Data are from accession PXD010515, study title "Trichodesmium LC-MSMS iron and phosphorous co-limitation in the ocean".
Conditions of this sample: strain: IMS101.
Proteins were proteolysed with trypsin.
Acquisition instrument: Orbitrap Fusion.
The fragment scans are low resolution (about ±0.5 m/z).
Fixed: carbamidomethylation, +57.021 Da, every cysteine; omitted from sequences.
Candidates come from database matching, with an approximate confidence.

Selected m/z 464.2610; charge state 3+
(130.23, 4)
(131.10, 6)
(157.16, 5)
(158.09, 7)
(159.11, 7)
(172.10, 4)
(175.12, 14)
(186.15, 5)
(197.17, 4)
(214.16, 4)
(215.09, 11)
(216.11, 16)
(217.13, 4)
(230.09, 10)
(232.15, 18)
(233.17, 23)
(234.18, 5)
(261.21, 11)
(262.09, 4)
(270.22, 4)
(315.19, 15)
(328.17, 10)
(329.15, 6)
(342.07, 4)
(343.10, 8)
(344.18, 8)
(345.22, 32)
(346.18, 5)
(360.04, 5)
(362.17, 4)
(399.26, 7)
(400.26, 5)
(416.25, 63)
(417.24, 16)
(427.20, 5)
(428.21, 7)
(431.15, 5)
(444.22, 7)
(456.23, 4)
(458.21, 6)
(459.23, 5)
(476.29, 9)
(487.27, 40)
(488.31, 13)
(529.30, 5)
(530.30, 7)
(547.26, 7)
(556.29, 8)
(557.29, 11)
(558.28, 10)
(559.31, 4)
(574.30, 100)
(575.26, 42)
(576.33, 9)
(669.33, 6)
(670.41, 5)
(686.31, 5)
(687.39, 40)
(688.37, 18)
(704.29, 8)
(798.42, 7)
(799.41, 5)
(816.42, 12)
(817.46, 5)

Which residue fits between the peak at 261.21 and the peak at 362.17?
The gap comes to 100.96. The residue that fits is threonine (T), residue mass 101.05.

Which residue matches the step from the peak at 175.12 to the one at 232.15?
Delta = 57.03; match: glycine (G) (residue mass 57.02).

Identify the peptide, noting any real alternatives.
{"FLTNVELSAALGR": 0.99}

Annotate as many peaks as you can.
y1 = 175.12, y2 = 232.15, y3 = 345.22, y4 = 416.25, y5 = 487.27, y6 = 574.30, y7 = 687.39, y8 = 816.42, b2 = 261.21, b3 = 362.17, b4 = 476.29, b6 = 704.29, y1-NH3 = 158.09, y2-H2O = 214.16, y2-NH3 = 215.09, y3-NH3 = 328.17, y4-NH3 = 399.26, y6-H2O = 556.29, y8-H2O = 798.42, b6-H2O = 686.31, a2 = 233.17, y7(2+) or b3-H2O = 344.18, y4 iso1 = 417.24, y7 iso1 = 688.37

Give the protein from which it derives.
Phycocyanin, alpha subunit (Tery_5048, Q10UW8), residues 18 to 30.